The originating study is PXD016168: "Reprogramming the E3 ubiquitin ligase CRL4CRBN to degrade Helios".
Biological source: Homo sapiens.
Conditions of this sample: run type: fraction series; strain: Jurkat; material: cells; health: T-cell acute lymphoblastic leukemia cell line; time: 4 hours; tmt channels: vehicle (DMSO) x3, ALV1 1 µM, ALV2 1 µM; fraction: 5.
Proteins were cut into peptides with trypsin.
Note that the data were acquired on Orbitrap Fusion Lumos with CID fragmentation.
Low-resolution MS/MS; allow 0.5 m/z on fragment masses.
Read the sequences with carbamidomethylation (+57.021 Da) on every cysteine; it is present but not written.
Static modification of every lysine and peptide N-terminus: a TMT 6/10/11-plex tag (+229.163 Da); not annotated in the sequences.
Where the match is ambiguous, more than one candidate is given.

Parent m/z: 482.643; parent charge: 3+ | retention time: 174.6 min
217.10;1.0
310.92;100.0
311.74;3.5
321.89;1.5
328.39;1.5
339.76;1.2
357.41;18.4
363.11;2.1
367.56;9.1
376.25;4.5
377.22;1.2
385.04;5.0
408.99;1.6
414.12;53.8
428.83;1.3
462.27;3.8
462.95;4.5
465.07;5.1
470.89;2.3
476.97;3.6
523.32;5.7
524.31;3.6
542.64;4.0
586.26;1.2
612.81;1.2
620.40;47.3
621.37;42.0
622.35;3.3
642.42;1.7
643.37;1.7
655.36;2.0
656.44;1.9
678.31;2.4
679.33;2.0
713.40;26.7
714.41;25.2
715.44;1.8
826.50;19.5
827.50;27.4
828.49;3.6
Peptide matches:
#1 AEVLALPFK (prob. 99%)
Modifications: only the fixed ones
Chemical formula: C64[13C]8H118N12[15N]2O16
Calculated mass: 1444.9059 Da
Matched intensity: 65%
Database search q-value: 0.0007
Protein match: Integrator complex subunit 9 (INTS9, Q9NV88)
Neutral mass: 1444.907 Da
Annotation:
m/z 310.92: y3^2+
m/z 357.41: b5^2+
m/z 367.56: y4^2+
m/z 376.25: y1
m/z 377.22: y1 isotope
m/z 414.12: b6^2+
m/z 462.27: b7^2+
m/z 523.32: y2
m/z 620.40: y3
m/z 642.42: b4
m/z 713.40: b5
m/z 826.50: b6